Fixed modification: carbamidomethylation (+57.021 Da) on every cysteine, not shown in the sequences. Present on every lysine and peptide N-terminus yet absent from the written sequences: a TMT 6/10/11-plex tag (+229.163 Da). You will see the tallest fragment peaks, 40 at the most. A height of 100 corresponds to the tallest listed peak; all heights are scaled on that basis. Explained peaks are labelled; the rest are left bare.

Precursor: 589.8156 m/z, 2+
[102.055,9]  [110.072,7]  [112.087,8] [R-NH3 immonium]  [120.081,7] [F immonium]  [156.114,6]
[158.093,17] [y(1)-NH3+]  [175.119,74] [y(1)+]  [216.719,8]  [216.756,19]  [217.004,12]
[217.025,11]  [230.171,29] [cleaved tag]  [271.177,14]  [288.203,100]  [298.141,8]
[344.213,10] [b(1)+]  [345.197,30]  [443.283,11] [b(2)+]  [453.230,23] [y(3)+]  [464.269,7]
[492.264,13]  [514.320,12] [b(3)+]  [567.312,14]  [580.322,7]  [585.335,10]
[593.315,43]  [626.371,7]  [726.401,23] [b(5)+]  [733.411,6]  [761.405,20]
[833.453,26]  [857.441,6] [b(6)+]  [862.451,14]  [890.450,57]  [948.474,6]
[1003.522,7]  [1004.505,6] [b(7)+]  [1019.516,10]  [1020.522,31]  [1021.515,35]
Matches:
1) NVAPDMFR (firm, 99%)
Mods: only the fixed ones
Elemental formula: C49[13C]4H84N13[15N]O14S
Calculated monoisotopic mass: 1177.6117 Da
Mass error: +4.2 ppm
Share of listed intensity explained: 30%
Backbone bonds with an ion: 6 of 7
Species: Rattus norvegicus
Precursor neutral mass: 1177.617 Da
Likely interfering peptide: DFTPAELR (2+, m/z 589.33): y(2)+ 288.203, b(2)+ 492.264, y(5)+ 585.335, b(3)+ 593.315, b(5)+ 761.405, y(7)+ 833.453, b(6)+ 890.450

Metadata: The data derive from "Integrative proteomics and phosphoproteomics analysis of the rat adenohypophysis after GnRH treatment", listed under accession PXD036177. Material from Rattus norvegicus was analysed. Sample details: material: adenohypophysis; multiplexed conditions: negative control and GnRH (gonadorelin) treated. Digestion enzyme: trypsin. Peptides were fragmented with HCD and the spectra were recorded on Q Exactive HF.